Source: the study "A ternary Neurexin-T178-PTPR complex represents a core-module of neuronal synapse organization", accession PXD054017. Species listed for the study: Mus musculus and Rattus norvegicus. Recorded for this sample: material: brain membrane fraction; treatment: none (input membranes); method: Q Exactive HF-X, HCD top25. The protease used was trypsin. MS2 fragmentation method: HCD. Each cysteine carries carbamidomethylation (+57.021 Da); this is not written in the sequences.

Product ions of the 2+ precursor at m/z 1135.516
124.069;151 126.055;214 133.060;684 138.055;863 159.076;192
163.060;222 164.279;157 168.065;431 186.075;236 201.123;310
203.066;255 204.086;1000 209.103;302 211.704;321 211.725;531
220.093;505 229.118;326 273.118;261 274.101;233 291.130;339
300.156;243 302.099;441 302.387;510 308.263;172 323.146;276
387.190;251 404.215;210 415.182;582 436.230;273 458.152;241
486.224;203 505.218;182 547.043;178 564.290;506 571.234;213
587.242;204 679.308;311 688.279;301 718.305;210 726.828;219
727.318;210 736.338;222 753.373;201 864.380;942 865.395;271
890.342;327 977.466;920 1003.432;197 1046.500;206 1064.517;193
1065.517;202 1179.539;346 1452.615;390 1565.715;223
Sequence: AHNLQDGQLSDTGDLGEDIASN
Est. probability: 99%
Mods: none; Molecular formula: C91H144N28O40; Protein match: Kinesin-like protein KIF21A (Kif21a, Q9QXL2); Measured neutral mass: 2269.017 Da
Labelled peaks:
- 133.06: y(1)
- 159.08: internal-TG
- 201.12: internal-LS
- 203.07: y(2)-17
- 209.10: b(2)
- 220.09: y(2)
- 229.12: internal-DL
- 273.12: y(3)-18
- 274.10: y(3)-17
- 291.13: y(3)
- 300.16: internal-LGE
- 302.10: internal-GED
- 323.15: b(3)
- 387.19: y(4)-17
- 404.22: y(4)
- 415.18: internal-DLGE
- 436.23: b(4)
- 564.29: b(5)
- 679.31: b(6)
- 688.28: y(7)-17
- 726.83: b(14)(2+)
- 727.32: b(14)(2+) iso1
- 736.34: b(7)
- 977.47: b(9)
- 1046.50: b(10)-18
- 1064.52: b(10)
- 1065.52: b(10) iso1
- 1179.54: b(11)
- 1452.62: b(14)
- 1565.72: b(15)